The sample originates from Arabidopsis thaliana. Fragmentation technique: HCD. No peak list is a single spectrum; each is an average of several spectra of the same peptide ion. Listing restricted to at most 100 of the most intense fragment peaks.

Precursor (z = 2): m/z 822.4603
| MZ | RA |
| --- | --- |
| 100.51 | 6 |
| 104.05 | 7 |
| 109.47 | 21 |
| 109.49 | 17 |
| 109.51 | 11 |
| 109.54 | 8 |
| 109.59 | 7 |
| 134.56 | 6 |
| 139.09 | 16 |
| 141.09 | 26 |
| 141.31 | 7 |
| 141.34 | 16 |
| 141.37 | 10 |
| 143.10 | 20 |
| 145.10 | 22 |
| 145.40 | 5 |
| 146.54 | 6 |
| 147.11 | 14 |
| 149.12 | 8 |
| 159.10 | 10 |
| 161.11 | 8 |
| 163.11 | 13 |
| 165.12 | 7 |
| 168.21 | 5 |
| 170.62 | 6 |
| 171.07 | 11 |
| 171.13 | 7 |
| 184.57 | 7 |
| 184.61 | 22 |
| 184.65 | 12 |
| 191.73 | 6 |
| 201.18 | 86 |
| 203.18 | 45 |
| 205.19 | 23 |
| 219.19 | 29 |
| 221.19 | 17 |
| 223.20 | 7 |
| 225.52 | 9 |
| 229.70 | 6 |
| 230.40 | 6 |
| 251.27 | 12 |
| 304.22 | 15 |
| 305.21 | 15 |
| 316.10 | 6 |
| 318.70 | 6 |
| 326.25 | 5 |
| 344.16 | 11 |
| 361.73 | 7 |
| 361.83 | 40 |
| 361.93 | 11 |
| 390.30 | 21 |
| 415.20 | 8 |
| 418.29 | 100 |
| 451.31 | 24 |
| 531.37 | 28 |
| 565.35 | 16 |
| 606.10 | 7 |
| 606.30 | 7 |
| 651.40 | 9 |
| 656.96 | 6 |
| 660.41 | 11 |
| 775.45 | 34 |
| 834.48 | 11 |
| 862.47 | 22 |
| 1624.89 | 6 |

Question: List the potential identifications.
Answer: (itraq8)-LLEDSMAEK(itraq8), 0.99

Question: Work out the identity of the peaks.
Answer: 104.05 -> imm. M, 305.21 -> whole tag, 390.30 -> a1, 418.29 -> b1, 451.31 -> y1, 531.37 -> b2, 651.40 -> y3, 660.41 -> b3, 775.45 -> b4, 834.48 -> a5, 862.47 -> b5

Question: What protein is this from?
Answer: Chaperone protein ClpC1, chloroplastic (CLPC1, Q9FI56), residues 875 to 883 (not unique: other genes encoding it, 1).

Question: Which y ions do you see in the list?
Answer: y1 and y3.

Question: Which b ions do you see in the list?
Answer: b1, b2, b3, b4 and b5.